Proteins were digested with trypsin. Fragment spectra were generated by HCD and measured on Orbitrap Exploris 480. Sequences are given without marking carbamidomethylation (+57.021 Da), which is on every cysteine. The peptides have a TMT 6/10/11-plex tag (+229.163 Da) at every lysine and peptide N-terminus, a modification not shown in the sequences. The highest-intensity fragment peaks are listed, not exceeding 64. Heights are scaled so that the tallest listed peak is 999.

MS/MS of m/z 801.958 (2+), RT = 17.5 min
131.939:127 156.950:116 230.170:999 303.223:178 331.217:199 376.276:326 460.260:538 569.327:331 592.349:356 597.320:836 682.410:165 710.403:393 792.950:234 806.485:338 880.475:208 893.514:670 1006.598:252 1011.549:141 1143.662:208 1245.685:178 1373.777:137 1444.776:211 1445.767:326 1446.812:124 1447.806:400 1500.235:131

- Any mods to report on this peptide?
  Nope.

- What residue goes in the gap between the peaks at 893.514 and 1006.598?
  The gap is 113.084, which matches leucine or isoleucine (L/I), residue mass 113.084.

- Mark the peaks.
  y1+ at 376.276 | y3+ at 592.349 | y5+ at 806.485 | y6+ at 893.514 | y7+ at 1006.598 | y8+ at 1143.662 | b1+ at 331.217 | b2+ at 460.260 | b3+ at 597.320 | b4+ at 710.403 | b6-H2O+ at 880.475 | a1+ at 303.223 | a3+ at 569.327 | a4+ at 682.410 | precursor-H2O++ at 792.950 | intact tag at 230.170

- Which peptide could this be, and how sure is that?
  TEHLSTLSEK (very high, 99%)

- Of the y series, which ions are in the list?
  y1, y3, y5, y6, y7 and y8.